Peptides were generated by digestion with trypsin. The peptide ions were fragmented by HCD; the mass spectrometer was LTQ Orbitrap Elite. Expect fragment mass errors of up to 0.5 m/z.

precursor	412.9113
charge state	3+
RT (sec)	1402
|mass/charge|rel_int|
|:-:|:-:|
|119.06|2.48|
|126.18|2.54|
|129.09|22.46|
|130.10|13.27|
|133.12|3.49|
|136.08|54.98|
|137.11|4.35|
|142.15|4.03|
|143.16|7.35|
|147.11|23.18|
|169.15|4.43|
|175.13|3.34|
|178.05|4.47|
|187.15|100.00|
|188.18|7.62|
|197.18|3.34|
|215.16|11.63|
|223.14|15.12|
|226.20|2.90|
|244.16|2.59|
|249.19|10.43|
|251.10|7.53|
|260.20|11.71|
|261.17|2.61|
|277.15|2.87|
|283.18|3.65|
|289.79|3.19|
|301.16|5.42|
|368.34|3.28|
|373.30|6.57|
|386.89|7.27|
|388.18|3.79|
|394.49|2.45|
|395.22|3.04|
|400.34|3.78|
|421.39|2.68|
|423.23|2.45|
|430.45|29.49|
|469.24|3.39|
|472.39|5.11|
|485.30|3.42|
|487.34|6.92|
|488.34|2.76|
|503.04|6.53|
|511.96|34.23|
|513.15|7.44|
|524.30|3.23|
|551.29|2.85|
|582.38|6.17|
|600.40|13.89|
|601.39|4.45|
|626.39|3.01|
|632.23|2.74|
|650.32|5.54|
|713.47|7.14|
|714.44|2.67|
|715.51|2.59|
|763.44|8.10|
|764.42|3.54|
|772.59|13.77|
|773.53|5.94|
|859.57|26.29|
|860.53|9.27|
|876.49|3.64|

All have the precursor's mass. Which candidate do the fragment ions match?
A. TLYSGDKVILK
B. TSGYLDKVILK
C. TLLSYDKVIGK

Choice A (TLYSGDKVILK).

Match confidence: 0.99
Peak identities:
129.09  y1-H2O
136.08  imm Y
147.11  y1
187.15  a2
197.18  b2-H2O
215.16  b2
260.20  y2
373.30  y3
386.89  y7++
430.45  y8++
472.39  y4
511.96  y9++
600.40  y5
601.39  y5 iso1
772.59  y7
773.53  y7 iso1
859.57  y8
860.53  y8 iso1